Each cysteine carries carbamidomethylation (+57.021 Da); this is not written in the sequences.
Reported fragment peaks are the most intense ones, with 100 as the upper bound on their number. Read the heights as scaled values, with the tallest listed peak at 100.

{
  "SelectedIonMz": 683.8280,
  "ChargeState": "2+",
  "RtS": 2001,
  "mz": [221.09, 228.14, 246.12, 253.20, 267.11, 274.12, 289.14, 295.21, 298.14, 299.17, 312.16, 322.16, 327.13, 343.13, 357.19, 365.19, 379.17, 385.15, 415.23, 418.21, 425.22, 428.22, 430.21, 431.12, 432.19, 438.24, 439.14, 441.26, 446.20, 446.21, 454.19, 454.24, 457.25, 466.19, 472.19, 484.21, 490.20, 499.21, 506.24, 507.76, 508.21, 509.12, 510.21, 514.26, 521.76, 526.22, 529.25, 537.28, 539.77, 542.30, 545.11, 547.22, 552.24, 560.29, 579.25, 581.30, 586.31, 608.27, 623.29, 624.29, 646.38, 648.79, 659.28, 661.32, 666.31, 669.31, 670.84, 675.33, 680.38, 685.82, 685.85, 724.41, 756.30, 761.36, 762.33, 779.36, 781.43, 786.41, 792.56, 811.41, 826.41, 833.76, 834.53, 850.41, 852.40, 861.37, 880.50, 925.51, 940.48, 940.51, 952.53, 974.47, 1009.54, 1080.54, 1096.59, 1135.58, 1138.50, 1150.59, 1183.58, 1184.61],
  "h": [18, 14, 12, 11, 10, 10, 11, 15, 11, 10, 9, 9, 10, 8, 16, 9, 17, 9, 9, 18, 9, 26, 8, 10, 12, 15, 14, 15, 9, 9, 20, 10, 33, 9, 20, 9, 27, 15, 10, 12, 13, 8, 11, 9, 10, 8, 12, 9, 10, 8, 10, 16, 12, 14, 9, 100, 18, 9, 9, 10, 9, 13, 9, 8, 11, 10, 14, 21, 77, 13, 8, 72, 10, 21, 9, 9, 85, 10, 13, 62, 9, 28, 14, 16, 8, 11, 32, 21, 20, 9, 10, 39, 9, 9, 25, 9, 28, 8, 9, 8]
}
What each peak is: 425.22 is y3 +SYR; 581.30 is y5 +GV; 680.38 is y6 +V; 811.41 is y7 +M; 974.47 is y8 +Y; 221.09 is b2 +YG; 529.25 is y9-H2O 2+; 274.12 is b3-H2O
Peptide candidates:
- YGATYMVGVSYR (prob. 99%)
Elemental formula: C62H91N15O18S
Mass error: +2.0 ppm
Intensity explained: 20%
Bonds covered: 6 of 11
Taxon: Caulobacter vibrioides
Neutral mass: 1365.641 Da
Order not shown by the fragments: Y1-G2, A3-T4, G8-V9, S10-R12
Probably mixed in: ALNEINQFYQK [z=2] - 299.17 is b3; 428.22 is b4; 438.24 is y3; 940.48 is y7; 1183.58 is y9

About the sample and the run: Organism(s): Caulobacter vibrioides NA1000. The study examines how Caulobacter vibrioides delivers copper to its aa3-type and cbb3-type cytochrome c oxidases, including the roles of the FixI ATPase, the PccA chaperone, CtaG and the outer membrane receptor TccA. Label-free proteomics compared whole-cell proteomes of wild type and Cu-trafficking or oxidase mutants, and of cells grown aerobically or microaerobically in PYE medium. Recorded for this sample: strain: NA1000; material: whole cells. The protease here was trypsin. The measurements were made on timsTOF Pro.